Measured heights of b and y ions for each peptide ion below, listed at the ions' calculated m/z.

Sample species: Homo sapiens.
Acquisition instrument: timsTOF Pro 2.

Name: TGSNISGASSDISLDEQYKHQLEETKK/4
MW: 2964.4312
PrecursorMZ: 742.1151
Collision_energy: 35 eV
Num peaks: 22
360.151 100 b4
376.255 32 y3
473.235 31 b5
560.267 15 b6
617.289 30 b7
634.341 32 y5
688.326 44 b8
747.425 34 y6
775.358 20 b9
780.904 29 y12^2
838.418 41 y13^2
894.960 33 y14^2
938.476 28 y15^2
977.417 21 b11
995.018 29 y16^2
1012.542 20 y8
1052.531 36 y17^2
1090.501 21 b12
1096.047 53 y18^2
1139.563 43 y19^2
1177.533 31 b13
1247.109 34 y22^2

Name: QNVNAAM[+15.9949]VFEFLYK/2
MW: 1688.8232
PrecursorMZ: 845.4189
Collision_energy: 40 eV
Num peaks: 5
598.294 34 b6
699.371 100 y5
945.508 89 y7
1234.618 70 y10
1348.661 67 y11

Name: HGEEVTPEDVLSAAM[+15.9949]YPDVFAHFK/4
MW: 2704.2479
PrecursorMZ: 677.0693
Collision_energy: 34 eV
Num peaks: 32
276.624 28 b5^2
294.181 24 y2
324.130 16 b3
327.148 45 b6^2
431.240 45 y3
453.173 20 b4
480.751 66 y8^2
502.277 17 y4
547.243 24 b10^2
552.241 64 b5
562.282 29 y9^2
635.800 27 y10^2
647.302 21 b12^2
649.346 36 y5
653.289 100 b6
671.318 8 y11^2
706.837 26 y12^2
718.339 15 b14^2
750.342 14 b7
750.353 35 y13^2
806.895 38 y14^2
856.429 20 y15^2
863.441 19 y7
879.384 12 b8
960.494 20 y8
994.411 28 b9
1026.990 30 y18^2
1093.480 16 b10
1123.557 18 y9
1206.564 21 b11
1270.593 12 y10
1341.630 7 y11

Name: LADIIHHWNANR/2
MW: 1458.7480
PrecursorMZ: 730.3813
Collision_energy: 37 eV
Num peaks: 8
300.155 57 b3
413.239 100 b4
526.324 38 b5
660.321 53 y5
663.382 52 b6
797.380 52 y6
934.439 43 y7
1047.523 57 y8

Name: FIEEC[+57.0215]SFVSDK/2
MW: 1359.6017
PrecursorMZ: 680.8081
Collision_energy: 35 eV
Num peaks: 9
261.160 76 b2
349.172 78 y3
390.202 64 b3
448.240 89 y4
595.309 67 y5
682.341 88 y6
842.371 46 y7
971.414 54 y8
1100.456 100 y9

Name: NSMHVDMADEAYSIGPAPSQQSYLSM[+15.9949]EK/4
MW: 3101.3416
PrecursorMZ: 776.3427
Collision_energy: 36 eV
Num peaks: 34
333.123 2 b3
393.689 49 y6^2
423.191 53 y3
470.182 34 b4
501.194 26 b9^2
510.223 44 y4
565.263 48 y9^2
565.716 36 b10^2
569.250 22 b5
601.234 32 b11^2
623.307 32 y5
657.306 58 y11^2
682.766 32 b12^2
684.277 21 b6
692.824 36 y12^2
726.282 35 b13^2
741.351 42 y13^2
769.861 100 y14^2
786.370 23 y6
815.317 18 b7
826.403 28 y15^2
869.919 33 y16^2
873.402 25 y7
886.355 20 b8
1001.382 40 b9
1001.461 9 y8
1129.519 19 y9
1130.424 28 b10
1201.461 15 b11
1216.551 17 y10
1313.604 14 y11
1364.525 15 b12
1451.557 21 b13
1564.641 17 b14

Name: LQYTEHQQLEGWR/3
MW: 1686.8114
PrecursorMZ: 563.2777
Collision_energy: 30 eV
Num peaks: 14
405.213 68 b3
418.220 40 y3
458.735 24 y7^2
527.265 22 y8^2
547.262 65 y4
591.786 44 y9^2
642.310 82 y10^2
660.346 48 y5
723.842 100 y11^2
787.871 20 y12^2
788.405 37 y6
900.421 34 b7
916.464 39 y7
1053.522 34 y8

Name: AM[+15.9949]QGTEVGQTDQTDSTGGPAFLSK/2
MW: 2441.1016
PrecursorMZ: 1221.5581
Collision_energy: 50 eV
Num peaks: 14
347.138 79 b3
347.229 69 y3
404.160 62 b4
505.208 42 b5
634.250 52 b6
662.387 60 y6
719.409 45 y7
733.319 70 b7
776.430 100 y8
918.399 46 b9
964.510 56 y10
1019.446 30 b10
1308.643 5 y13
1423.670 54 y14

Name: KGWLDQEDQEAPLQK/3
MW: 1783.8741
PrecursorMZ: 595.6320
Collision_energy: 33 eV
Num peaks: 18
278.676 54 y5^2
372.203 28 b3
388.255 29 y3
407.227 32 y7^2
485.287 71 b4
485.308 100 y4
556.345 91 y5
600.314 21 b5
685.388 47 y6
707.346 14 y12^2
728.373 37 b6
813.446 21 y7
857.415 14 b7
928.473 20 y8
972.442 54 b8
1100.501 2 b9
1300.580 21 b11
1300.602 16 y11

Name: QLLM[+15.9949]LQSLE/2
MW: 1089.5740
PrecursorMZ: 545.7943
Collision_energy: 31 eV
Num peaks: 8
261.145 100 y2
355.234 95 b3
502.269 72 b4
589.319 54 y5
615.353 65 b5
736.355 68 y6
743.412 72 b6
830.444 35 b7